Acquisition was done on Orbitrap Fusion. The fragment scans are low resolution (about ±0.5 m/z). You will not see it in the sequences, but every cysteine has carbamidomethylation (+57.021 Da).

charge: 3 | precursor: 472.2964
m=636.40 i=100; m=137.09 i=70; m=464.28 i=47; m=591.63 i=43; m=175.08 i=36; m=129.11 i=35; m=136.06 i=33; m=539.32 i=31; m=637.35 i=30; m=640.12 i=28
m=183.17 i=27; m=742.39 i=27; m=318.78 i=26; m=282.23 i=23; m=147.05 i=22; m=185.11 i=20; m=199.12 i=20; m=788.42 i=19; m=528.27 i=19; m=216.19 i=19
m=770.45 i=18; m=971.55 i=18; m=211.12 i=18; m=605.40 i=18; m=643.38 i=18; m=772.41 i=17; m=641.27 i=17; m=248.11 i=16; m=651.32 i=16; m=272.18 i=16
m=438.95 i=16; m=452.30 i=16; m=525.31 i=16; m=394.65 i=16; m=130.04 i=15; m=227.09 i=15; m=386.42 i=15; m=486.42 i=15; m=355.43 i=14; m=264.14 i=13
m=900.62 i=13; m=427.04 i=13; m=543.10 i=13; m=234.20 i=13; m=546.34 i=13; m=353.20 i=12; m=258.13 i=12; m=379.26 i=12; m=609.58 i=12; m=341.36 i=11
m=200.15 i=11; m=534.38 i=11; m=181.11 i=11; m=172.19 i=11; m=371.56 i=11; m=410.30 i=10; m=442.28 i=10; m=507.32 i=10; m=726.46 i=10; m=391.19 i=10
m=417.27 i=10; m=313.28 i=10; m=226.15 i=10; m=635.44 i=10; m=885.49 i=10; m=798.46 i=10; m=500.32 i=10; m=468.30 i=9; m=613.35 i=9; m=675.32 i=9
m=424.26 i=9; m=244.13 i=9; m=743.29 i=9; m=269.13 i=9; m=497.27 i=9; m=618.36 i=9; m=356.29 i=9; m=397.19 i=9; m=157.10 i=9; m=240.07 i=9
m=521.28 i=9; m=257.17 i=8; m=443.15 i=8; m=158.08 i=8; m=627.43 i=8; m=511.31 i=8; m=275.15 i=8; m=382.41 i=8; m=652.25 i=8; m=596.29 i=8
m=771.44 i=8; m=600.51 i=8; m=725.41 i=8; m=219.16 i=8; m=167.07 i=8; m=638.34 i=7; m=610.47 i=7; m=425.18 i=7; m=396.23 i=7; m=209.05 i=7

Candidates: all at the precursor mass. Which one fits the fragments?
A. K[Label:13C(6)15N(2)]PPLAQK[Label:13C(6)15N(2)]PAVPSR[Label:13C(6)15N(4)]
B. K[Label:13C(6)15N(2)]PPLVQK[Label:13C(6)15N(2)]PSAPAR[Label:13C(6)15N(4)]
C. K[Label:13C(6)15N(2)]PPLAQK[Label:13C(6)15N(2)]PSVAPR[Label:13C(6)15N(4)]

K[Label:13C(6)15N(2)]PPLAQK[Label:13C(6)15N(2)]PSVAPR[Label:13C(6)15N(4)], labeled C. The number of matched b and y ions is 18 for A, 11 for B and 20 for C.

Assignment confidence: very high
Explained peaks: 167.07 = y1-18 | 185.11 = y1 | 216.19 = b2-18 | 234.20 = b2 | 258.13 = b5^2+ or y7^3+ | 264.14 = y2-18 | 282.23 = y2 | 353.20 = y3 | 438.95 = b8^2+ | 452.30 = y4 | 486.42 = y9^2+ | 521.28 = y5-18 | 539.32 = y5 | 543.10 = y10^2+ | 591.63 = y11^2+ | 636.40 = y6 | 637.35 = y6 isotope | 640.12 = y12^2+ | 643.38 = b6 | 772.41 = y7 | 900.62 = y8 | 971.55 = y9